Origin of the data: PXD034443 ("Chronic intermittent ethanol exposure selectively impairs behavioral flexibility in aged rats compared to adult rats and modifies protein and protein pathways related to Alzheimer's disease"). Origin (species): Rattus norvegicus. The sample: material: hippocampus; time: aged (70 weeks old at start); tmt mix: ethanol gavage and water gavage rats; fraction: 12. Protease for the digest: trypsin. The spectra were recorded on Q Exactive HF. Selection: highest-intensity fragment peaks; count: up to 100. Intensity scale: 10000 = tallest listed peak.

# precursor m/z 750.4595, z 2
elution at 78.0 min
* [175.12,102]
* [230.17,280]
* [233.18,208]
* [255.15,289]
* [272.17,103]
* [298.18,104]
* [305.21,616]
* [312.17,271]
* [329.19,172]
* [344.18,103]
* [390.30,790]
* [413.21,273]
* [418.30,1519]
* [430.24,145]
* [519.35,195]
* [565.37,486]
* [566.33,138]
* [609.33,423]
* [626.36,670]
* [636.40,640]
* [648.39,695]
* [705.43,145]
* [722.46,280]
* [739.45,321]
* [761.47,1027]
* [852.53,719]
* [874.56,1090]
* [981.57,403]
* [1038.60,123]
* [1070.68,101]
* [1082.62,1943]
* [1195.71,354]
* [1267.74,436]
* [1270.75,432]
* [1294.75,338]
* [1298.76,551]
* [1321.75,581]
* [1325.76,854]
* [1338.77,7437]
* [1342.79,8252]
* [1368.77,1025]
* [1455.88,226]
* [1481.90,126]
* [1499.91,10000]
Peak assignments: 175.12 [y1] | 255.15 [y2-17] | 272.17 [y2] | 298.18 [internal-PVT] | 305.21 [cleaved tag] | 312.17 [y3-17] | 329.19 [y3] | 344.18 [internal-TEI] | 390.30 [a1] | 413.21 [y4-17] | 418.30 [b1] | 430.24 [y4] | 519.35 [b2] | 609.33 [y6-17] | 626.36 [y6] | 648.39 [b3] | 739.45 [y7] | 761.47 [b4] | 852.53 [y8] | 874.56 [b5] | 981.57 [y9] | 1070.68 [b7] | 1082.62 [y10] | 1499.91 [precursor]
ID: [TMTpro]-ITEIIPVTGPR (prob. 99%)
Modifications: a TMTpro tag on the N-terminus | Calculated monoisotopic mass: 1498.9044 Da | Precursor mass error: +0.1 ppm | Bond coverage: 9 of 10 | Neutral mass: 1498.904 Da | Order not shown by the fragments: P6-V7